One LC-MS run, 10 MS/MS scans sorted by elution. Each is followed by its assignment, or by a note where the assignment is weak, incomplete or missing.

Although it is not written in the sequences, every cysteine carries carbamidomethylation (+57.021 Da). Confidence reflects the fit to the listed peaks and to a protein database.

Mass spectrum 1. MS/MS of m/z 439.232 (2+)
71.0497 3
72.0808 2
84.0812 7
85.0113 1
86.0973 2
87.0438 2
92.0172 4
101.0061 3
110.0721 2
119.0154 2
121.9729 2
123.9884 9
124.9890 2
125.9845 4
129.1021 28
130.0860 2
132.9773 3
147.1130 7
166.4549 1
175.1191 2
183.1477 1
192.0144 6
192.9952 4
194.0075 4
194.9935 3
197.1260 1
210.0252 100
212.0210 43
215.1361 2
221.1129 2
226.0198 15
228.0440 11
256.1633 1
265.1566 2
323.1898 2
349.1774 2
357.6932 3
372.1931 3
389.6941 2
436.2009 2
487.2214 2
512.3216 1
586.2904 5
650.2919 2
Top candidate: no peptide assigned

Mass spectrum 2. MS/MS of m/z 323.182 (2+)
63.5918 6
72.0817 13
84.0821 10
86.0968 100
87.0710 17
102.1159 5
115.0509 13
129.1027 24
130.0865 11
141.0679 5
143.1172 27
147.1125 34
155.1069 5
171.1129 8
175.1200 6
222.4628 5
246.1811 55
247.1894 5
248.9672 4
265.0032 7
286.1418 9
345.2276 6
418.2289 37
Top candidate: GGLGDVK (medium)
Ions assigned: 86.0968 (L/I immonium), 246.1811 (y2), 418.2289 (y4), 147.1125 (y1), 143.1172 (int. GL-CO), 129.1027 (y1-H2O), 72.0817 (V immonium), 115.0509 (b2), 130.0865 (y1-NH3), 84.0821 (K-NH3 immonium), 286.1418 (int. LGD), 171.1129 (int. GL)

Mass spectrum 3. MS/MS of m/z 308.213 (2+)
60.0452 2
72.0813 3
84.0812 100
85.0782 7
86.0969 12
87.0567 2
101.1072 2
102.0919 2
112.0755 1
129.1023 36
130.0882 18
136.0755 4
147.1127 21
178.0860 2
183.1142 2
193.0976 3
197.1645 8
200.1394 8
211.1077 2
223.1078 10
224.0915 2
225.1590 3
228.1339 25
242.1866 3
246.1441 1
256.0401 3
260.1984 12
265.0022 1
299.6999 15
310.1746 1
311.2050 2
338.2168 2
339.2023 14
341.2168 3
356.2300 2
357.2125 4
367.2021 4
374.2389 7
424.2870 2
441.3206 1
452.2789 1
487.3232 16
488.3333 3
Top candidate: unassigned

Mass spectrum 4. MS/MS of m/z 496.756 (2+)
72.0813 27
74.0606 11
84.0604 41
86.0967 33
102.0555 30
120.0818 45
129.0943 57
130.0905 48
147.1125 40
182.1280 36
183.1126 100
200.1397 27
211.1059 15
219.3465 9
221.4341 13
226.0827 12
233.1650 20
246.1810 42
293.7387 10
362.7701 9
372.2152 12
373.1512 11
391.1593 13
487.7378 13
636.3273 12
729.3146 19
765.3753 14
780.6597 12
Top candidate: QVENFEVK (medium)
Ions assigned: 120.0818 (F immonium), 246.1810 (y2), 147.1125 (y1), 102.0555 (E immonium), 72.0813 (V immonium), 200.1397 (a2), 729.3146 (b6-H2O), 211.1059 (b2-NH3), 765.3753 (y6), 391.1593 (int. ENF), 636.3273 (y5), 373.1512 (int. ENF-H2O)

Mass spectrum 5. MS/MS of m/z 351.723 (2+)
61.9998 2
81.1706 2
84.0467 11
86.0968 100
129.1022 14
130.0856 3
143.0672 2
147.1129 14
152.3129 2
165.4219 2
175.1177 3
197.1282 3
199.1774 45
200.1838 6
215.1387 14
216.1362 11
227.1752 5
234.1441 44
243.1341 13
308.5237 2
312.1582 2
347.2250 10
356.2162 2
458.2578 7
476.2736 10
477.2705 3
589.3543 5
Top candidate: no confident match

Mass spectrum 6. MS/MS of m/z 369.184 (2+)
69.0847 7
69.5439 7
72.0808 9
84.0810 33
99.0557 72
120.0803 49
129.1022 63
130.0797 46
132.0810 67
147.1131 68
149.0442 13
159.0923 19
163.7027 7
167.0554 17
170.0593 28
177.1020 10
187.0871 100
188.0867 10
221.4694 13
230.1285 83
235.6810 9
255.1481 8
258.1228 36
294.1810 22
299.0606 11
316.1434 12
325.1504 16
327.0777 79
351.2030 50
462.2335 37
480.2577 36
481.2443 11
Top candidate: no reliable match

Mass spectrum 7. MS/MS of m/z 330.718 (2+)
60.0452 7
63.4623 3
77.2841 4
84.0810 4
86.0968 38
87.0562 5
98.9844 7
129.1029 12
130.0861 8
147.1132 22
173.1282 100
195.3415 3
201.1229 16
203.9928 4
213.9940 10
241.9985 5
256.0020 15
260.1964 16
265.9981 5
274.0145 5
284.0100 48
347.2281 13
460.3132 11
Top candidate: not identified

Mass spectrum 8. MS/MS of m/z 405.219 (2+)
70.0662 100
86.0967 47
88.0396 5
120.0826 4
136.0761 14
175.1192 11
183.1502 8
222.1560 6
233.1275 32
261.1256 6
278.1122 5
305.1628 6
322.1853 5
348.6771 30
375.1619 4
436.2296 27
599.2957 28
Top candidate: no reliable match

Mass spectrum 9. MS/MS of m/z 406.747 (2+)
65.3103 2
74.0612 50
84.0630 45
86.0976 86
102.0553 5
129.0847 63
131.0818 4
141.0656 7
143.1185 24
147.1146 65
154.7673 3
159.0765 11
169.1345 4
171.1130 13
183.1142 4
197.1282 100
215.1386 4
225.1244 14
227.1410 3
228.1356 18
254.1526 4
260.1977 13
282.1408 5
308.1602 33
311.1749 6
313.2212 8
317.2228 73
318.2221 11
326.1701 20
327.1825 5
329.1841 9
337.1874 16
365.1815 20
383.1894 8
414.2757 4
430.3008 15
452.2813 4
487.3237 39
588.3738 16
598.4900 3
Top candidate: no peptide assigned

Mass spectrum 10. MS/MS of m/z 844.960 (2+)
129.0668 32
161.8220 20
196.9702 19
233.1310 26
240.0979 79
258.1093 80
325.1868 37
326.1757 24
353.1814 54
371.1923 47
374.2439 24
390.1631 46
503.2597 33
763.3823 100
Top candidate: EQIVITEIPYEINK (fairly high)
Mods: none; Molecular formula: C77H125N17O25; Calculated monoisotopic mass: 1687.9033 Da; Species: Streptococcus pneumoniae
Ions assigned: 258.1093 (b2), 240.0979 (b2-H2O), 353.1814 (b3-H2O), 371.1923 (b3), 390.1631 (int. PYE), 503.2597 (y8++), 374.2439 (y3)

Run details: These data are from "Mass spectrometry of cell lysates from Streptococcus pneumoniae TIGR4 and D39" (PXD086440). Species listed for the study: Streptococcus pneumoniae TIGR4 and Streptococcus pneumoniae D39. Conditions of this sample: strain: D39; genotype: wild type; material: cell lysate; extract: size-exclusion fractions 4-5, >10 kDa, SDS-PAGE band. Protease: trypsin. The measurements were made on Q Exactive HF.